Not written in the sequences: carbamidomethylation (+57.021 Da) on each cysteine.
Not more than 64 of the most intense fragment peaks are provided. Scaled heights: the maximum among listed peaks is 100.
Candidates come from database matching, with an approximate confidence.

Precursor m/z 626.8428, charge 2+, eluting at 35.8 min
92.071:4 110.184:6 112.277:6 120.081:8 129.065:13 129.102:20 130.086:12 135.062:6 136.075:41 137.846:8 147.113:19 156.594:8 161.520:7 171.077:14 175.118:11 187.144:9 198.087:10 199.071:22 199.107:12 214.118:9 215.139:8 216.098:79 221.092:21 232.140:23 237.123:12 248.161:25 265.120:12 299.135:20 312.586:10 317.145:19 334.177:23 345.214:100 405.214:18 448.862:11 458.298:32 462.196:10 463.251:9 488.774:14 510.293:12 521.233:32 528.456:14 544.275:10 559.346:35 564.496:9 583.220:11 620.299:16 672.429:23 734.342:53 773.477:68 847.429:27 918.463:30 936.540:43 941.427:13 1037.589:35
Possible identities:
#1 TNTYTLTLPTK (confidence 0.99)
Molecular formula: C56H93N13O19
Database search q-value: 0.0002
Measured neutral mass: 1251.671 Da
Specificity: one end was not made by the enzyme
Identified fragments:
| m/z | ion |
|---|---|
| 147.113 | y1 |
| 248.161 | y2 |
| 345.214 | y3 |
| 458.298 | y4 |
| 559.346 | y5 |
| 672.429 | y6 |
| 773.477 | y7 |
| 936.540 | y8 |
| 1037.589 | y9 |
| 216.098 | b2 |
| 317.145 | b3 |
| 129.102 | y1-H2O |
| 130.086 | y1-NH3 |
| 510.293 | y9-H2O(2+) |
| 198.087 | b2-H2O |
| 199.071 | b2-NH3 |
| 299.135 | b3-H2O |
| 462.196 | b4-H2O |
| 187.144 | TL-CO internal |
| 199.107 | PT internal |
| 215.139 | TL internal |
| 237.123 | TY-CO internal |
| 265.120 | TY internal |
| 136.075 | immonium Y |

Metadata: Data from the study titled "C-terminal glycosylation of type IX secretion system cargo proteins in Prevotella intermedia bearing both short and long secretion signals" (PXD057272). The sample under study is from Prevotella intermedia ATCC 25611 = DSM 20706. Enzyme: trypsin. The experiment used Orbitrap Fusion Lumos as its mass spectrometer.